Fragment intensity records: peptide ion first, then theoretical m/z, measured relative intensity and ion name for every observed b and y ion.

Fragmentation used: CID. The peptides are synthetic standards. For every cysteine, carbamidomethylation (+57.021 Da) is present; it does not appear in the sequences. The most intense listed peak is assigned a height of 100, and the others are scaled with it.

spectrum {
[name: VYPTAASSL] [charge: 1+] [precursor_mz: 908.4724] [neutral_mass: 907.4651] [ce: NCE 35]
#mass/charge	RelativeIntensity	assignment
448.240	3	y5
461.239	1	b4
532.277	8	b5
603.314	27	b6
646.341	100	y7
690.346	17	b7
777.378	19	b8
809.404	2	y8
}

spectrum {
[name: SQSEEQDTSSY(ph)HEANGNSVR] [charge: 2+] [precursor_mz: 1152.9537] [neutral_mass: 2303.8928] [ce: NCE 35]
#mass/charge	RelativeIntensity	assignment
361.219	3	y3
432.173	13	b4
532.284	36	y5
561.215	5	b5
646.327	53	y6
657.267	4	y11^2
689.274	5	b6
700.783	10	y12^2
717.364	75	y7
751.307	12	y13^2
794.775	2	b13^2
804.301	37	b7
846.406	79	y8
905.348	6	b8
915.826	4	b16^2
937.371	6	y16^2
983.465	79	y9
992.380	17	b9
1045.408	100	y18^2
1065.898	3	b19^2
1109.438	6	y19^2
1226.495	28	y10
1313.527	40	y11
1400.559	32	y12
1459.501	14	b12
1501.607	92	y13
1588.543	51	b13
1616.634	24	y14
1659.581	20	b14
1773.624	14	b15
}

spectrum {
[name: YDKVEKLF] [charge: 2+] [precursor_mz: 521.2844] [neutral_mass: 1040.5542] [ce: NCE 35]
#mass/charge	RelativeIntensity	assignment
166.086	17	y1
253.634	2	b4^2
279.170	37	y2
382.203	100	b6^2
407.265	28	y3
438.745	62	b7^2
439.753	44	y7^2
506.261	29	b4
536.308	29	y4
635.304	63	b5
763.398	56	b6
876.483	23	b7
878.498	7	y7
}

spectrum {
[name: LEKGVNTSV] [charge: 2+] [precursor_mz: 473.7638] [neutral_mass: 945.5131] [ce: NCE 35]
#mass/charge	RelativeIntensity	assignment
243.134	47	b2
306.166	13	y3
371.229	9	b3
415.224	49	b8^2
420.209	36	y4
428.250	3	b4
519.277	1	y5
527.319	100	b5
576.299	9	y6
641.362	33	b6
704.394	94	y7
742.409	46	b7
829.441	40	b8
833.436	13	y8
}

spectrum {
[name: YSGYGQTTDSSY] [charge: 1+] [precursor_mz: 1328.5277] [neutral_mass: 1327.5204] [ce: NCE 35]
#mass/charge	RelativeIntensity	assignment
471.187	6	b4
528.209	4	b5
572.220	12	y5
656.267	29	b6
673.268	19	y6
757.315	26	b7
801.326	10	y7
858.363	54	b8
973.390	100	b9
1021.411	21	y9
1060.422	62	b10
1078.432	86	y10
1147.454	61	b11
1165.464	13	y11
}

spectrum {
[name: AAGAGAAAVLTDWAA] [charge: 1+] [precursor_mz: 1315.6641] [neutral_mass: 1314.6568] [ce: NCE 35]
#mass/charge	RelativeIntensity	assignment
470.236	2	b7
541.273	5	b8
640.341	15	b9
676.330	2	y6
753.425	14	b10
775.398	4	y7
846.436	3	y8
854.473	10	b11
917.473	2	y9
969.500	25	b12
1045.531	2	y11
1155.579	76	b13
1173.590	7	y13
1226.616	100	b14
1244.627	2	y14
}

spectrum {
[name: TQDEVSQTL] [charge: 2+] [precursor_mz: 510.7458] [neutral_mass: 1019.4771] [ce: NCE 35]
#mass/charge	RelativeIntensity	assignment
233.150	8	y2
361.208	4	y3
448.240	62	y4
474.183	6	b4
547.309	5	y5
573.251	100	b5
660.284	5	b6
788.342	13	b7
889.390	9	b8
}

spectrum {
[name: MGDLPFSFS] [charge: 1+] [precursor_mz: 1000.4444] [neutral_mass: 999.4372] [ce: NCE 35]
#mass/charge	RelativeIntensity	assignment
514.233	1	b5
584.271	67	y5
661.301	8	b6
697.356	7	y6
748.333	13	b7
812.383	1	y7
869.404	2	y8
895.402	100	b8
}

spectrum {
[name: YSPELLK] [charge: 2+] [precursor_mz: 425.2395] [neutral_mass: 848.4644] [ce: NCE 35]
#mass/charge	RelativeIntensity	assignment
147.113	2	y1
251.103	44	b2
251.665	4	y4^2
260.197	5	y2
300.192	14	y5^2
348.155	2	b3
373.281	2	y3
590.282	4	b5
599.376	100	y5
686.408	6	y6
703.366	3	b6
}

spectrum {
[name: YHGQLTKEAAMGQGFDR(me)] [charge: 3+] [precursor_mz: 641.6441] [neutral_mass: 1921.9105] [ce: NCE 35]
#mass/charge	RelativeIntensity	assignment
189.135	2	y1
300.150	1	b5^2
301.130	30	b2
304.162	2	y2
347.169	2	y6^2
358.151	3	b3
412.690	6	y7^2
414.722	1	b7^2
448.208	2	y8^2
451.230	7	y3
479.243	4	b8^2
483.727	2	y9^2
486.210	6	b4
508.251	31	y4
514.762	11	b9^2
548.248	3	y10^2
550.280	31	b10^2
599.294	12	b5
612.296	5	y11^2
615.800	45	b11^2
636.310	2	y5
662.819	7	y12^2
693.331	63	y6
700.341	12	b6
708.340	26	b13^2
719.361	9	y13^2
736.851	5	b14^2
783.391	11	y14^2
810.385	3	b15^2
811.901	100	y15^2
824.372	30	y7
828.436	4	b7
867.899	17	b16^2
880.431	1	y16^2
895.409	15	y8
957.479	1	b8
966.446	6	y9
1028.516	3	b9
1095.489	4	y10
1099.553	6	b10
1230.594	2	b11
}

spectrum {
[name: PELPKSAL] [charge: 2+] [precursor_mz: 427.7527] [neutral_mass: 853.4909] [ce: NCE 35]
#mass/charge	RelativeIntensity	assignment
132.102	4	y1
203.139	4	y2
227.103	84	b2
283.171	1	b5^2
290.171	2	y3
314.705	2	y6^2
326.687	2	b6^2
340.187	57	b3
362.205	19	b7^2
418.266	29	y4
437.239	3	b4
515.319	100	y5
565.334	10	b5
628.403	93	y6
652.366	3	b6
723.404	10	b7
757.445	18	y7
}

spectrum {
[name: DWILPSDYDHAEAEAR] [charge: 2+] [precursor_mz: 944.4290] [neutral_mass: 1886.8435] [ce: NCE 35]
#mass/charge	RelativeIntensity	assignment
302.114	11	b2
375.199	2	y3
415.198	14	b3
446.236	2	y4
528.282	7	b4
531.236	2	y9^2
575.278	4	y5
632.265	3	y11^2
646.315	4	y6
657.293	1	b11^2
680.792	36	y12^2
737.334	25	y13^2
783.374	9	y7
793.876	7	y14^2
821.855	2	b14^2
886.916	20	y15^2
898.401	5	y8
990.457	2	b8
1061.465	8	y9
1176.492	3	y10
1242.543	2	b10
1263.524	5	y11
1313.580	3	b11
1360.576	100	y12
1442.622	4	b12
1473.661	8	y13
1642.702	3	b14
1713.739	1	b15
}